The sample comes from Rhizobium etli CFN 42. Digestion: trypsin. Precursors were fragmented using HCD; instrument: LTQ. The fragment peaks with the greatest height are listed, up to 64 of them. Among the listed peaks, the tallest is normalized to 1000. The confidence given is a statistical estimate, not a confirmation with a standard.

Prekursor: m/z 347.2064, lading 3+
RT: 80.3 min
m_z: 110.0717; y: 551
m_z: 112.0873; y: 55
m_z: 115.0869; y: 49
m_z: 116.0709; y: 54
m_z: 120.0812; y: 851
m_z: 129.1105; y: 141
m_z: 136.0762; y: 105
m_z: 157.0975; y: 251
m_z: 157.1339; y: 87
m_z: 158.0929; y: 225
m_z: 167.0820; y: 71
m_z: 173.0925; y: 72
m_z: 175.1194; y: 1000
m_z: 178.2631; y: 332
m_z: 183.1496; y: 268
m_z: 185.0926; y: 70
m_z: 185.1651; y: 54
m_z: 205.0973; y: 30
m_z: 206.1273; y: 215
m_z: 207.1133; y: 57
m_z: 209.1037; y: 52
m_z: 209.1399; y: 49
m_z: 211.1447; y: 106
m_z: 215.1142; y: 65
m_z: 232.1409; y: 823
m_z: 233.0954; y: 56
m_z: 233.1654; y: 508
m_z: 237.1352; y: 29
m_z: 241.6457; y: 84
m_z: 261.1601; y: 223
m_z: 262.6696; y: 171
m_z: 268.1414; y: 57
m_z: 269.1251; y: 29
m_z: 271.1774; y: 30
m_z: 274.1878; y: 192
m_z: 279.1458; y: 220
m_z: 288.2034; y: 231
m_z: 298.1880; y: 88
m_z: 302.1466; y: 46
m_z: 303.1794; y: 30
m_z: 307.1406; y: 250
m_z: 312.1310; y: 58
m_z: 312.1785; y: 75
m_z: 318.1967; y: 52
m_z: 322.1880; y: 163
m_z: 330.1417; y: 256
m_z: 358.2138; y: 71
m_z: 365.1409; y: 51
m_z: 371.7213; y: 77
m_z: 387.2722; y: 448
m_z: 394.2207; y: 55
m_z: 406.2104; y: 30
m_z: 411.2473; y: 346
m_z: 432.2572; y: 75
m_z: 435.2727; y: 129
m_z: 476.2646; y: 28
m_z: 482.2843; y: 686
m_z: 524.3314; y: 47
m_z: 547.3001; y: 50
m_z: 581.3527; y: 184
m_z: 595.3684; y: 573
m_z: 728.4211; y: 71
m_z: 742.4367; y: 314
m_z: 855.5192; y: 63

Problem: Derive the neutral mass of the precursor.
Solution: In daltons, 1038.597, from (m/z − 1.00728) × 3.

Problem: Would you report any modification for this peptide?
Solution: No, there is none to report.

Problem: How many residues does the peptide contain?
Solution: 9 amino acid residues.

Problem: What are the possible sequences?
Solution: SPLFLAHVR, probability 99%

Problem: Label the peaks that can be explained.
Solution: 175.12 y1 | 274.19 y2 | 411.25 y3 | 206.13 y3(2+) | 482.28 y4 | 241.65 y4(2+) | 595.37 y5 | 298.19 y5(2+) | 742.44 y6 | 371.72 y6(2+) | 855.52 y7 | 318.20 y8(3+) | 185.09 b2 | 158.09 y1-17 | 394.22 y3-17 | 167.08 b2-18 | 157.10 a2 | 183.15 int. PL-28 | 209.10 int. AH | 209.14 int. HV-28 | 211.14 int. PL | 233.17 int. LF-28 | 237.14 int. HV | 261.16 int. LF | 322.19 int. LAH | 358.21 int. PLF | 110.07 immonium H | 112.09 immonium R-17 | 120.08 immonium F